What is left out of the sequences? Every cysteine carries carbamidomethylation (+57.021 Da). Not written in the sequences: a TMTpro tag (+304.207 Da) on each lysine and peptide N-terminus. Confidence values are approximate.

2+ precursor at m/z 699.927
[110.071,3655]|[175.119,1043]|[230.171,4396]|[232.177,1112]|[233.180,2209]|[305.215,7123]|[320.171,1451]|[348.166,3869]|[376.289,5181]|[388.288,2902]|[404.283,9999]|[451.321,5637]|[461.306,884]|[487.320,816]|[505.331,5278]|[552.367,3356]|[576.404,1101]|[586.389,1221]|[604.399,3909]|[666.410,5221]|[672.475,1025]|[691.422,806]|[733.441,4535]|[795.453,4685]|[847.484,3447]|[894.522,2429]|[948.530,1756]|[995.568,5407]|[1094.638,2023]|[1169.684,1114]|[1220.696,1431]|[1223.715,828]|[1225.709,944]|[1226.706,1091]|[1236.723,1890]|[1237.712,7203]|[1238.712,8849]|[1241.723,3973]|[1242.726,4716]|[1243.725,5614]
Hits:
1. VTVENTK: confident
Modified residues: only the fixed ones | Elemental formula: C49[13C]14H109N11[15N]4O19 | Bonds covered: 6 of 6 | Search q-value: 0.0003 | Protein match: Zinc finger CCCH domain-containing protein 13 (ZC3H13, Q5T200) | Location: 8-14 | Order not shown by the fragments: none
Explained peaks: 305.215 tag ion; 376.289 a1; 404.283 b1; 451.321 y1; 487.320 b2-H2O; 505.331 b2; 552.367 y2; 576.404 a3; 586.389 b3-H2O; 604.399 b3; 666.410 y3; 733.441 b4; 795.453 y4; 847.484 b5; 894.522 y5; 948.530 b6; 995.568 y6

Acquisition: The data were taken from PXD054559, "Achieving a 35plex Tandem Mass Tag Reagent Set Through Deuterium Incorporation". organism=Homo sapiens. Experimental condition: material: cells. The proteins were cleaved with trypsin. Spectra were acquired by HCD fragmentation.